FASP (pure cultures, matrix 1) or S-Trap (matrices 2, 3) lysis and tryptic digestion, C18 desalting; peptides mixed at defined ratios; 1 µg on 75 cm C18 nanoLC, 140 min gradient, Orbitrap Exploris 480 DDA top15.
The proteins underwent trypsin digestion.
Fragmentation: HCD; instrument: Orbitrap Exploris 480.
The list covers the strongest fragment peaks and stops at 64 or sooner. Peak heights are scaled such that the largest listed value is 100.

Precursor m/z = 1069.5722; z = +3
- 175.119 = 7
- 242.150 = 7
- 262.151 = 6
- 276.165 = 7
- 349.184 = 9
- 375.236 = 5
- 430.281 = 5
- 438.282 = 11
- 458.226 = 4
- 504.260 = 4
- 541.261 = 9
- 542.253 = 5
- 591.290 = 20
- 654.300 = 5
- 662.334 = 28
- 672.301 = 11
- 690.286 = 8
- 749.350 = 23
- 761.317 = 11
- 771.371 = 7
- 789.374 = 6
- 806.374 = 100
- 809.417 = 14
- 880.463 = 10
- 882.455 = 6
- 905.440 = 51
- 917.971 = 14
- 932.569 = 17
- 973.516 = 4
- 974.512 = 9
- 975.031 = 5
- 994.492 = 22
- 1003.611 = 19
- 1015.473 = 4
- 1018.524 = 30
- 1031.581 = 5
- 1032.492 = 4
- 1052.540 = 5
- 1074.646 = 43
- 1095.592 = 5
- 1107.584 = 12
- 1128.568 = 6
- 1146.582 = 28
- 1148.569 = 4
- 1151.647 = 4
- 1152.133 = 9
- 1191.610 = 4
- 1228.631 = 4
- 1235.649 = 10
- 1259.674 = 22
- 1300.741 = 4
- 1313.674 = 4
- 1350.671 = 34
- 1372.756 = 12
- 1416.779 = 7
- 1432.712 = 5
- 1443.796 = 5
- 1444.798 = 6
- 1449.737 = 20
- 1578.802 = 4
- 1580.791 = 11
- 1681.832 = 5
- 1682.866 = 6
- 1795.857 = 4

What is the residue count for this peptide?
31 residues in total.

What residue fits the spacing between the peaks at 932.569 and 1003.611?
gap=71.042; residue=alanine (A); residue mass=71.037

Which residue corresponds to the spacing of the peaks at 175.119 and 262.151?
The gap comes to 87.032. The residue that fits is serine (S), residue mass 87.032.

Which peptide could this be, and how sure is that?
  RAPLPANLVAAPEDYGQALLQLVGSANQSSR, probability 99%

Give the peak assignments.
175.12: y1 | 242.15: internal-LQ | 262.15: y2 | 349.18: y3 | 438.28: b4 | 591.29: y5 | 662.33: y6 | 749.35: y7 | 806.37: y8 | 809.42: b16-H2O(2+) | 882.46: b17(2+) | 905.44: y9 | 917.97: b18(2+) | 932.57: b9 | 974.51: b19(2+) | 1003.61: b10 | 1018.52: y10 | 1074.65: b11 | 1128.57: y11-H2O | 1146.58: y11 | 1151.65: b22(2+) | 1235.65: y24-NH3(2+) | 1259.67: y12 | 1300.74: b13 | 1372.76: y13 | 1443.80: y14 | 1444.80: y14+i | 1578.80: b15

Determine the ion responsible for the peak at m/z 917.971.
You are looking at b18(2+) at m/z 917.971, which corresponds to the first 18 residues (RAPLPANLVAAPEDYGQA), charge 2+.

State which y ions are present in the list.
y1, y2, y3, y5, y6, y7, y8, y9, y10, y11, y12, y13 and y14.

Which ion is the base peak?
For m/z 806.374, the assignment is y8: the last 8 residues (GSANQSSR), charge 1+.